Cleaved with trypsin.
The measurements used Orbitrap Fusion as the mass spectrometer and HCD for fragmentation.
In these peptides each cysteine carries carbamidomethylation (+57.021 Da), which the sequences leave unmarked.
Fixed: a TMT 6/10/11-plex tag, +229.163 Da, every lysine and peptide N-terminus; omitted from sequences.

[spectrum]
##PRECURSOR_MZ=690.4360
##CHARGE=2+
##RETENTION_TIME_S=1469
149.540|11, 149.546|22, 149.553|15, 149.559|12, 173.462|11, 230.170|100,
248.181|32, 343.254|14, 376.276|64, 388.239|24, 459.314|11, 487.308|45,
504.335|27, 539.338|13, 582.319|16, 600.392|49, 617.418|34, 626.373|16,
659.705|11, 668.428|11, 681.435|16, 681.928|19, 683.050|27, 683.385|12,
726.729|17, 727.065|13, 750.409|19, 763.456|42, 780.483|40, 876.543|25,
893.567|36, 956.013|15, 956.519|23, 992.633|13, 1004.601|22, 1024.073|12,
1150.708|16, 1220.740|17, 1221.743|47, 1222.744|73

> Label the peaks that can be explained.
230.170 is whole tag | 376.276 is y_1 | 600.392 is b_4 | 487.308 is b_3 | 763.456 is b_5 | 780.483 is y_4 | 893.567 is y_5 | 617.418 is y_3 | 504.335 is y_2 | 876.543 is b_6 | 388.239 is b_2 | 1004.601 is b_7 | 681.928 is p-NH3 2+ | 681.435 is p-H2O 2+ | 992.633 is y_6 | 459.314 is a_3

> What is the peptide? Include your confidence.
GTVLYLQK [very high, 99%]

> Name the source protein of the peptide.
PH and SEC7 domain-containing protein 3 (PSD3, Q9NYI0), residues 821 to 828.

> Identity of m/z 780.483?
m/z 780.483: y_4, the last 4 residues (YLQK), charge 1+.

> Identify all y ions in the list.
y1, y2, y3, y4, y5 and y6.

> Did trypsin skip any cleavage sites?
Missed cleavages: none.